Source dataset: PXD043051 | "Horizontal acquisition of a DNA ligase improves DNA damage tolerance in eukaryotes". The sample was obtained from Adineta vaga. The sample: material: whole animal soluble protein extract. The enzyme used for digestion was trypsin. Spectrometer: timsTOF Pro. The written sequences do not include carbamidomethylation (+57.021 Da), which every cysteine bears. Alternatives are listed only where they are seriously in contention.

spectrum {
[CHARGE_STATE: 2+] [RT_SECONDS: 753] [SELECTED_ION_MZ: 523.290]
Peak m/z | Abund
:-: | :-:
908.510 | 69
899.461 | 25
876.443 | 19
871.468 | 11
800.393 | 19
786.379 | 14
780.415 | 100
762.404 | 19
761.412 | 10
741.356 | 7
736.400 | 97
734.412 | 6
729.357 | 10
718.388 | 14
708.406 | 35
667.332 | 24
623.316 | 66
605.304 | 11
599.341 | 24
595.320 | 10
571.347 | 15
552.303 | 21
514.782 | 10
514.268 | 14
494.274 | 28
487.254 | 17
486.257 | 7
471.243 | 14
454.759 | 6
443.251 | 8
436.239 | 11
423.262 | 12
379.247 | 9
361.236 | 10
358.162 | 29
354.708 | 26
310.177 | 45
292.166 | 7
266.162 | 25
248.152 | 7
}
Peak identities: 310.177 y2 +YK | 423.262 y3 +I | 552.303 y4 +E | 667.332 y5 +D | 780.415 y6 +L | 908.510 y7 +K | 454.759 y7^2+ | 266.162 b2 +HK | 379.247 b3 +L | 494.274 b4 +D | 623.316 b5 +E | 736.400 b6 +I | 899.461 b7 +Y | 292.166 y2-H2O | 762.404 y6-H2O | 248.152 b2-H2O | 361.236 b3-H2O | 605.304 b5-H2O | 718.388 b6-H2O | 595.320 a5 | 708.406 a6 | 871.468 a7 | 358.162 int(LDE) | 471.243 int(LDEI) | 486.257 int(KLDE)
Hits:
1. HKLDEIYK | very strong
Mods: none
Theoretical neutral mass: 1044.5604 Da
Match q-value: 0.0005
Protein: Large ribosomal subunit protein uL18 (IZO911_LOCUS26940, A0A818VHB4)
Position in protein: 113-120
Measured neutral mass: 1044.565 Da